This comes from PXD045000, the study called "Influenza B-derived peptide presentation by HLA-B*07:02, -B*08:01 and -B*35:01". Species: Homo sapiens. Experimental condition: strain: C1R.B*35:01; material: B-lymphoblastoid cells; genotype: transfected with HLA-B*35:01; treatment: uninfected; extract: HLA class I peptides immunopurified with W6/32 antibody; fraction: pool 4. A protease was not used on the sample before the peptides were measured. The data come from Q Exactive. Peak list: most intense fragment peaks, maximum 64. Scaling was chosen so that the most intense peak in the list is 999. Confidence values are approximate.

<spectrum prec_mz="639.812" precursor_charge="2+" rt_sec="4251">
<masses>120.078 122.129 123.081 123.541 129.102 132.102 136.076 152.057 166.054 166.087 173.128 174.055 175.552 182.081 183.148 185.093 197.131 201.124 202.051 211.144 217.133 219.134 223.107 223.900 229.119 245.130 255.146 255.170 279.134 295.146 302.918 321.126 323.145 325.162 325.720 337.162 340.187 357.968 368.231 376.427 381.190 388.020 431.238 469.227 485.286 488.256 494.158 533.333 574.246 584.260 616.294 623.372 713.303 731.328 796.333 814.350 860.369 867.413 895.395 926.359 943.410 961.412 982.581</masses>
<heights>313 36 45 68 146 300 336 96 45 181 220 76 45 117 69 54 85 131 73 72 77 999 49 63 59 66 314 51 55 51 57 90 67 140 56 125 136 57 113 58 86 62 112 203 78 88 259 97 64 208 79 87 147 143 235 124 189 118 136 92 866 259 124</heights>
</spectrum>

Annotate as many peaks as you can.
132.102 [y_1 +L] | 219.134 [y_2 +S] | 245.130 [b_2 +FP] | 616.294 [b_5 +LEE] | 731.328 [b_6 +D] | 860.369 [b_7 +E] | 961.412 [b_8 +T] | 201.124 [y_2-H2O] | 713.303 [b_6-H2O] | 943.410 [b_8-H2O] | 217.133 [a_2] | 340.187 [int(PLE)] | 469.227 [int(PLEE)] | 584.260 [int(PLEED)] | 120.078 [immonium F]

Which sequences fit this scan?
FPLEEDETVSL [99%]

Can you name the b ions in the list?
b2, b5, b6, b7 and b8.

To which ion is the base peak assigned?
The ion y_2 accounts for m/z 219.134: the last 2 residues (SL), charge 1+.

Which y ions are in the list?
y1 and y2.

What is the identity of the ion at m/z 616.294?
The signal at m/z 616.294 corresponds to b_5, namely the first 5 residues (FPLEE), charge 1+.